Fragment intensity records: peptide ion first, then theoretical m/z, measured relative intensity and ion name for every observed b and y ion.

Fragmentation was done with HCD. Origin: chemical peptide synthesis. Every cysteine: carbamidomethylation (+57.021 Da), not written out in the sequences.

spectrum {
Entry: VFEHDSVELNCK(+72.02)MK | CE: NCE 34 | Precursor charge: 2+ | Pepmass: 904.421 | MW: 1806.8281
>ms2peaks
[147.11, 1000] = y1, [247.14, 385] = b2, [278.15, 833] = y2, [478.27, 800] = y3, [513.25, 535] = b4, [628.27, 927] = b5, [814.37, 361] = b7, [943.42, 998] = b8, [1056.50, 421] = b9, [1170.54, 447] = b10
}

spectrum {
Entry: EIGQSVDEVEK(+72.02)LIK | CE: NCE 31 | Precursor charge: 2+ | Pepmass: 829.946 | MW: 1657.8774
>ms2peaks
[147.11, 404] = y1, [243.13, 272] = b2, [260.20, 192] = y2, [300.16, 94] = b3, [373.28, 188] = y3, [428.21, 187] = b4, [515.25, 45] = b5, [572.83, 5] = y9++, [573.40, 263] = y4, [616.34, 27] = y10++,
[702.44, 319] = y5, [708.88, 35] = y12++, [729.34, 74] = b7, [801.51, 208] = y6, [930.55, 316] = y7, [957.45, 22] = b9, [1045.58, 1000] = y8, [1086.49, 22] = b10, [1144.65, 475] = y9, [1231.68, 830] = y10,
[1359.74, 94] = y11, [1416.76, 224] = y12, [1512.78, 7] = b13
}

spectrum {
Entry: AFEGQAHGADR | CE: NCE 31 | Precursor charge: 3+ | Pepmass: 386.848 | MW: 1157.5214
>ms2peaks
[175.12, 409] = y1, [219.11, 255] = b2, [278.14, 386] = y5++, [290.15, 54] = y2, [313.65, 237] = y6++, [348.16, 18] = b3, [361.18, 84] = y3, [377.68, 74] = y7++, [405.18, 12] = b4, [406.19, 720] = y8++,
[418.20, 718] = y4, [470.72, 1000] = y9++, [533.24, 10] = b5, [544.25, 211] = y10++, [555.26, 465] = y5, [626.30, 388] = y6, [754.36, 47] = y7, [811.38, 131] = y8, [940.42, 22] = y9
}

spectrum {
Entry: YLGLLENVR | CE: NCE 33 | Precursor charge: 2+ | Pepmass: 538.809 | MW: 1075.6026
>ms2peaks
[175.12, 575] = y1, [277.15, 135] = b2, [334.18, 136] = b3, [388.23, 103] = y3, [517.27, 182] = y4, [630.36, 292] = y5, [743.44, 109] = y6, [800.46, 1000] = y7, [913.55, 183] = y8
}

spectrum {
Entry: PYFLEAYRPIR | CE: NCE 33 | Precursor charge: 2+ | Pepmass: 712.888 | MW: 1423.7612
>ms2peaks
[175.12, 725] = y1, [261.12, 1000] = b2, [288.20, 19] = y2, [385.26, 455] = y3, [388.23, 227] = y6++, [408.19, 632] = b3, [452.75, 45] = y7++, [509.30, 57] = y8++, [520.76, 13] = b8++, [521.28, 130] = b4,
[541.36, 62] = y4, [582.83, 330] = y9++, [650.32, 136] = b5, [664.36, 344] = y10++, [721.36, 95] = b6, [775.46, 251] = y6, [884.42, 33] = b7, [904.50, 187] = y7, [1017.58, 172] = y8, [1040.52, 213] = b8,
[1137.57, 14] = b9, [1164.65, 239] = y9, [1250.66, 304] = b10, [1327.72, 79] = y10
}

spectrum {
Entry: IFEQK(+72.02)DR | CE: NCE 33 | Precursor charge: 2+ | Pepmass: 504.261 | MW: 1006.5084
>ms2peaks
[175.12, 202] = y1, [261.16, 164] = b2, [290.15, 85] = y2, [309.66, 14] = y4++, [374.19, 4] = y5++, [390.20, 13] = b3, [447.72, 18] = y6++, [490.26, 136] = y3, [618.32, 353] = y4, [747.36, 1000] = y5,
[894.43, 671] = y6
}

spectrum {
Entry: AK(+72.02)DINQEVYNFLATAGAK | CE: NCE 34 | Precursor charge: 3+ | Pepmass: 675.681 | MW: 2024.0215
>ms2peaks
[147.11, 286] = y1, [218.15, 127] = y2, [272.16, 393] = b2, [275.17, 370] = y3, [307.66, 260] = b5++, [346.21, 370] = y4, [371.69, 186] = b6++, [387.19, 766] = b3, [436.21, 161] = b7++, [447.26, 599] = y5,
[500.27, 522] = b4, [518.29, 1000] = y6, [614.31, 321] = b5, [631.38, 810] = y7, [642.34, 76] = y12++, [742.37, 567] = b6, [778.45, 623] = y8, [840.42, 84] = b14++, [871.42, 498] = b7, [892.49, 727] = y9,
[970.48, 168] = b8, [1055.55, 974] = y10, [1154.62, 232] = y11
}

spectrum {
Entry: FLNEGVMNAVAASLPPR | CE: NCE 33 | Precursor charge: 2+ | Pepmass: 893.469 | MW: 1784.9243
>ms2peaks
[175.12, 324] = y1, [261.16, 143] = b2, [369.22, 638] = y3, [375.20, 116] = b3, [504.25, 52] = b4, [569.34, 146] = y5, [640.38, 162] = y6, [660.34, 48] = b6, [711.41, 269] = y7, [810.48, 328] = y8,
[881.52, 249] = y9, [995.56, 459] = y10, [1126.60, 1000] = y11, [1225.67, 155] = y12, [1282.69, 445] = y13, [1411.74, 196] = y14, [1525.78, 111] = y15
}